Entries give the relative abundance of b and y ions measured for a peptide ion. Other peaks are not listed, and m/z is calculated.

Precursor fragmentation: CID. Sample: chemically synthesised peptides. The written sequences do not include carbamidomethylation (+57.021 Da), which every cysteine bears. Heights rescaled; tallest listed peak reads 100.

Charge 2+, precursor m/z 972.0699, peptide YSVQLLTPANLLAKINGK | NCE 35
- 318.177 : 4 (y3+)
- 350.171 : 1 (b3+)
- 431.261 : 7 (y4+)
- 478.230 : 5 (b4+)
- 521.324 : 1 (y10++)
- 559.356 : 7 (y5+)
- 591.314 : 6 (b5+)
- 620.375 : 1 (y12++)
- 630.393 : 8 (y6+)
- 704.398 : 6 (b6+)
- 733.459 : 5 (y14++)
- 743.477 : 8 (y7+)
- 797.488 : 9 (y15++)
- 805.445 : 8 (b7+)
- 813.485 : 2 (b15++)
- 847.022 : 10 (y16++)
- 856.561 : 5 (y8+)
- 870.506 : 2 (b16++)
- 890.538 : 4 (y17++)
- 902.498 : 2 (b8+)
- 1041.641 : 3 (y10+)
- 1087.578 : 1 (b10+)
- 1138.694 : 100 (y11+)
- 1200.662 : 3 (b11+)
- 1239.742 : 66 (y12+)
- 1313.746 : 2 (b12+)
- 1352.826 : 30 (y13+)
- 1384.783 : 2 (b13+)
- 1465.910 : 10 (y14+)
- 1512.878 : 2 (b14+)
- 1593.969 : 1 (y15+)
- 1625.963 : 5 (b15+)
- 1693.037 : 1 (y16+)
- 1740.005 : 2 (b16+)
- 1780.069 : 1 (y17+)
- 1797.027 : 1 (b17+)

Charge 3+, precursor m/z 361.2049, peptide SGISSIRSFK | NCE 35
- 145.061 : 13 (b2+)
- 147.113 : 1 (y1+)
- 147.594 : 1 (y2++)
- 191.110 : 1 (y3++)
- 258.145 : 6 (b3+)
- 269.161 : 1 (y4++)
- 294.181 : 1 (y2+)
- 325.703 : 1 (y5++)
- 345.177 : 1 (b4+)
- 351.201 : 1 (b7++)
- 369.219 : 3 (y6++)
- 381.213 : 1 (y3+)
- 394.717 : 1 (b8++)
- 412.735 : 100 (y7++)
- 432.209 : 1 (b5+)
- 468.251 : 1 (b9++)
- 469.277 : 95 (y8++)
- 497.788 : 28 (y9++)
- 537.314 : 1 (y4+)
- 650.398 : 1 (y5+)
- 737.430 : 1 (y6+)
- 788.426 : 1 (b8+)
- 824.462 : 1 (y7+)

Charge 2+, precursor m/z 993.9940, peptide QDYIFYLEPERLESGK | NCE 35
- 291.166 : 4 (y3+)
- 407.156 : 9 (b3+)
- 420.209 : 2 (y4+)
- 458.248 : 1 (y8++)
- 520.240 : 2 (b4+)
- 533.293 : 2 (y5+)
- 579.312 : 1 (y10++)
- 660.843 : 4 (y11++)
- 667.309 : 3 (b5+)
- 689.394 : 13 (y6+)
- 727.851 : 1 (b11++)
- 734.378 : 12 (y12++)
- 784.393 : 1 (b12++)
- 818.437 : 2 (y7+)
- 830.372 : 6 (b6+)
- 848.914 : 3 (b13++)
- 872.451 : 100 (y14++)
- 892.430 : 1 (b14++)
- 915.489 : 87 (y8+)
- 920.941 : 8 (b15++)
- 929.965 : 5 (y15++)
- 943.456 : 4 (b7+)
- 1044.532 : 38 (y9+)
- 1072.499 : 9 (b8+)
- 1157.616 : 32 (y10+)
- 1169.551 : 1 (b9+)
- 1298.594 : 2 (b10+)
- 1320.679 : 27 (y11+)
- 1454.695 : 3 (b11+)
- 1467.748 : 23 (y12+)
- 1567.779 : 3 (b12+)
- 1580.832 : 4 (y13+)
- 1696.822 : 10 (b13+)
- 1743.895 : 1 (y14+)
- 1783.854 : 2 (b14+)
- 1840.875 : 1 (b15+)
- 1858.922 : 1 (y15+)

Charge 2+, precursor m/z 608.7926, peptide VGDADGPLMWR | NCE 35
- 175.119 : 2 (y1+)
- 272.124 : 17 (b3+)
- 343.161 : 11 (b4+)
- 361.198 : 53 (y2+)
- 380.202 : 4 (y6++)
- 437.716 : 2 (y7++)
- 458.188 : 47 (b5+)
- 473.234 : 4 (y8++)
- 492.239 : 31 (y3+)
- 515.210 : 10 (b6+)
- 530.748 : 9 (y9++)
- 559.258 : 15 (y10++)
- 605.323 : 1 (y4+)
- 612.262 : 1 (b7+)
- 702.376 : 45 (y5+)
- 725.346 : 10 (b8+)
- 759.397 : 100 (y6+)
- 856.387 : 23 (b9+)
- 874.424 : 65 (y7+)
- 945.461 : 17 (y8+)
- 1042.466 : 10 (b10+)
- 1060.488 : 11 (y9+)
- 1117.510 : 10 (y10+)

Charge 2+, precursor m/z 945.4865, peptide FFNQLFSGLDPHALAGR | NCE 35
- 295.144 : 1 (b2+)
- 303.178 : 2 (y3+)
- 409.187 : 1 (b3+)
- 416.262 : 5 (y4+)
- 475.264 : 1 (y9++)
- 487.299 : 4 (y5+)
- 537.246 : 3 (b4+)
- 547.291 : 1 (y11++)
- 624.358 : 2 (y6+)
- 650.330 : 7 (b5+)
- 677.367 : 1 (y13++)
- 702.341 : 1 (b12++)
- 721.410 : 100 (y7+)
- 741.397 : 1 (y14++)
- 794.401 : 1 (b14++)
- 797.398 : 6 (b6+)
- 798.418 : 9 (y15++)
- 829.920 : 1 (b15++)
- 836.437 : 17 (y8+)
- 858.431 : 1 (b16++)
- 871.952 : 1 (y16++)
- 884.430 : 4 (b7+)
- 949.521 : 1 (y9+)
- 1006.543 : 15 (y10+)
- 1054.536 : 7 (b9+)
- 1093.575 : 24 (y11+)
- 1169.563 : 27 (b10+)
- 1240.643 : 22 (y12+)
- 1266.615 : 1 (b11+)
- 1353.727 : 5 (y13+)
- 1403.674 : 3 (b12+)
- 1474.711 : 4 (b13+)
- 1481.786 : 1 (y14+)
- 1587.795 : 4 (b14+)
- 1595.829 : 1 (y15+)
- 1658.833 : 3 (b15+)
- 1715.854 : 1 (b16+)

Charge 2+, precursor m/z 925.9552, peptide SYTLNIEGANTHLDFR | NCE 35
- 322.187 : 34 (y2+)
- 352.150 : 4 (b3+)
- 437.214 : 9 (y3+)
- 465.234 : 1 (b4+)
- 487.246 : 1 (y8++)
- 550.298 : 8 (y4+)
- 579.277 : 3 (b5+)
- 580.278 : 1 (y10++)
- 636.820 : 2 (y11++)
- 651.310 : 1 (b12++)
- 687.357 : 18 (y5+)
- 692.361 : 10 (b6+)
- 693.842 : 8 (y12++)
- 750.384 : 12 (y13++)
- 765.365 : 1 (b14++)
- 788.405 : 15 (y6+)
- 800.908 : 20 (y14++)
- 821.404 : 4 (b7+)
- 878.425 : 2 (b8+)
- 882.439 : 2 (y15++)
- 902.448 : 28 (y7+)
- 949.463 : 3 (b9+)
- 973.485 : 13 (y8+)
- 1030.506 : 78 (y9+)
- 1063.505 : 2 (b10+)
- 1159.549 : 100 (y10+)
- 1164.553 : 5 (b11+)
- 1272.633 : 30 (y11+)
- 1301.612 : 12 (b12+)
- 1386.676 : 28 (y12+)
- 1414.696 : 17 (b13+)
- 1499.760 : 3 (y13+)
- 1529.723 : 59 (b14+)
- 1600.808 : 2 (y14+)
- 1676.792 : 7 (b15+)

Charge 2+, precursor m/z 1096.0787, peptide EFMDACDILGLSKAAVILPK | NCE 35
- 357.250 : 14 (y3+)
- 408.159 : 4 (b3+)
- 470.334 : 18 (y4+)
- 520.347 : 1 (y10++)
- 523.186 : 4 (b4+)
- 548.858 : 1 (y11++)
- 569.402 : 14 (y5+)
- 594.223 : 10 (b5+)
- 605.400 : 5 (y12++)
- 640.439 : 13 (y6+)
- 661.942 : 11 (y13++)
- 711.476 : 24 (y7+)
- 719.456 : 3 (y14++)
- 754.253 : 13 (b6+)
- 776.363 : 7 (b14++)
- 799.471 : 13 (y15++)
- 811.881 : 12 (b15++)
- 834.990 : 100 (y16++)
- 839.571 : 27 (y8+)
- 861.415 : 24 (b16++)
- 869.280 : 25 (b7+)
- 892.503 : 31 (y17++)
- 917.958 : 15 (b17++)
- 926.603 : 57 (y9+)
- 958.023 : 28 (y18++)
- 974.500 : 13 (b18++)
- 982.365 : 25 (b8+)
- 1031.557 : 32 (y19++)
- 1039.687 : 23 (y10+)
- 1096.709 : 2 (y11+)
- 1152.470 : 11 (b10+)
- 1209.793 : 80 (y12+)
- 1265.554 : 28 (b11+)
- 1322.877 : 48 (y13+)
- 1352.586 : 11 (b12+)
- 1437.904 : 22 (y14+)
- 1480.681 : 4 (b13+)
- 1551.718 : 10 (b14+)
- 1597.935 : 16 (y15+)
- 1622.755 : 15 (b15+)
- 1668.972 : 4 (y16+)
- 1721.824 : 20 (b16+)
- 1783.999 : 3 (y17+)
- 1834.908 : 32 (b17+)
- 1915.039 : 2 (y18+)
- 1947.992 : 74 (b18+)

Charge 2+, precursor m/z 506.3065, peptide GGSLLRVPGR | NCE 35
- 175.119 : 32 (y1+)
- 202.082 : 13 (b3+)
- 232.140 : 4 (y2+)
- 292.679 : 6 (b6++)
- 292.685 : 6 (y5++)
- 315.166 : 14 (b4+)
- 329.193 : 100 (y3+)
- 342.214 : 2 (b7++)
- 349.227 : 9 (y6++)
- 390.740 : 4 (b8++)
- 405.769 : 12 (y7++)
- 419.251 : 2 (b9++)
- 428.250 : 94 (b5+)
- 428.262 : 94 (y4+)
- 449.285 : 14 (y8++)
- 477.796 : 10 (y9++)
- 584.352 : 66 (b6+)
- 584.363 : 66 (y5+)
- 683.420 : 61 (b7+)
- 697.447 : 4 (y6+)
- 780.473 : 2 (b8+)
- 810.531 : 3 (y7+)
- 837.494 : 60 (b9+)
- 897.563 : 1 (y8+)